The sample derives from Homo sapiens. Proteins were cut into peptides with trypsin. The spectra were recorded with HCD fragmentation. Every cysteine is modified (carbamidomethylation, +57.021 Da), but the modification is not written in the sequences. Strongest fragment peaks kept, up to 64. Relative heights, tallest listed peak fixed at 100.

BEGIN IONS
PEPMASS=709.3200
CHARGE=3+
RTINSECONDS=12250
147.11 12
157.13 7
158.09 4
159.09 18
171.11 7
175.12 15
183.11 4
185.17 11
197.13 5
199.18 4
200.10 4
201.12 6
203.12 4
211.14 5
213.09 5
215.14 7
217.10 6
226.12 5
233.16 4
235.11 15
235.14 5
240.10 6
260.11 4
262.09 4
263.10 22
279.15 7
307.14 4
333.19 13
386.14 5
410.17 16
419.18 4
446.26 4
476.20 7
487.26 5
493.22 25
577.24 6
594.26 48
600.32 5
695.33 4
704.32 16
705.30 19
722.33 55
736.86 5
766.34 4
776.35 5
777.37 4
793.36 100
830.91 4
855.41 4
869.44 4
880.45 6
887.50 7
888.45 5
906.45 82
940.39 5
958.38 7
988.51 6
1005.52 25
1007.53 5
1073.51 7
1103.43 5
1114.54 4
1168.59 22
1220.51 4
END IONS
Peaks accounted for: 175.12 -> y1+ +R; 333.19 -> y3+ +GT; 493.22 -> y4+ +C; 594.26 -> y5+ +T; 722.33 -> y6+ +Q; 793.36 -> y7+ +A; 906.45 -> y8+ +L; 1005.52 -> y9+ +V; 1168.59 -> y10+ +Y; 263.10 -> b2+ +FD; 410.17 -> b3+ +F; 958.38 -> b8+; 1220.51 -> b10+ +YV; 158.09 -> y1-NH3+; 476.20 -> y4-NH3+; 577.24 -> y5-NH3+; 704.32 -> y6-H2O+; 705.30 -> y6-NH3+; 888.45 -> y8-H2O+; 1103.43 -> b9-H2O+; 235.11 -> a2+; 200.10 -> internal AQ; 260.11 -> internal CV; 262.09 -> internal TC
Top hit: FDFMGTCVYVLAQTCGTR
Estimated confidence: almost certain, 99%
Next best: none close
Mods: only the fixed ones | Calculated mass: 2124.9431 Da | Bond coverage: 11 of 17 | Source protein: IgGFc-binding protein (FCGBP, Q9Y6R7) | Species: Homo sapiens